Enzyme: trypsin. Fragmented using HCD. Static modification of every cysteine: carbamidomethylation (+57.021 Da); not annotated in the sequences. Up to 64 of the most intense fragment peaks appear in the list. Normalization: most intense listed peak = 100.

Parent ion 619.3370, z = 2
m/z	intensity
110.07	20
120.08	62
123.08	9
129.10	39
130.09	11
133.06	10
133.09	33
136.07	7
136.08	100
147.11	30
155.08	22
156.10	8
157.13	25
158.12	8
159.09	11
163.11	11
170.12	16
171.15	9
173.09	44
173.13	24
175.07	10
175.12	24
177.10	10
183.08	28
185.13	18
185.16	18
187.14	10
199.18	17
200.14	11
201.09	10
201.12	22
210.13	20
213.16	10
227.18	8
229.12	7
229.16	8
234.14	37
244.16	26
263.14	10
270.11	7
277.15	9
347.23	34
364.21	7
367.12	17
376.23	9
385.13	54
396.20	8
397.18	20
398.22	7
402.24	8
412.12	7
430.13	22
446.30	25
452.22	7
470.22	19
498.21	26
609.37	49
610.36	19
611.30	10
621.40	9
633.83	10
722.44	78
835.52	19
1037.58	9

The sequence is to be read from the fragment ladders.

The precursor ion (m/z 619.3370, charge 2+) has a neutral mass of 1236.659 Da.

Stepping through the y ions from the C-terminus, beginning from water plus a proton (19.018):
y1 147.11: +128.09 = K
y2 234.14: +87.03 = S
y3 347.23: +113.09 = L/I
y4 446.30: +99.07 = V
y5 609.37: +163.07 = Y
y6 722.44: +113.07 = L/I
y7 835.52: +113.08 = L/I
y9 1037.58: +202.06 = perhaps A + M, or D + S (order unknown)
The gap from the last y ion to the whole peptide (MH+) is 200.09, which corresponds to perhaps A + E (order unknown)

Sequence with mass gaps: {200.09}{202.06}LLYVLSK. Any L could be I.

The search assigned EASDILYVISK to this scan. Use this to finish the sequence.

200.09 = EA (calculated 200.080)
202.06 = SD (calculated 202.059)
The whole peptide comes to 1236.660 Da, against 1236.659 measured.

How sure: very strong, 99%
Matched peaks: {"y1-H2O": 129.10, "y1-NH3": 130.09, "imm(Y)": 136.08, "y1": 147.11, "a2": 173.09, "int. IS-CO": 173.13, "b2-H2O": 183.08, "int. VI-CO": 185.16, "int. IL-CO": 199.18, "b2": 201.09, "int. IS": 201.12, "int. VI": 213.16, "int. IL": 227.18, "int. DI": 229.12, "y2": 234.14, "int. YV": 263.14, "b3-H2O": 270.11, "int. LY": 277.15, "y3": 347.23, "int. LYV": 376.23, "b4-H2O": 385.13, "y4": 446.30, "b5-H2O": 498.21, "y5": 609.37, "b6-H2O": 611.30, "y6": 722.44, "y7": 835.52, "y9": 1037.58}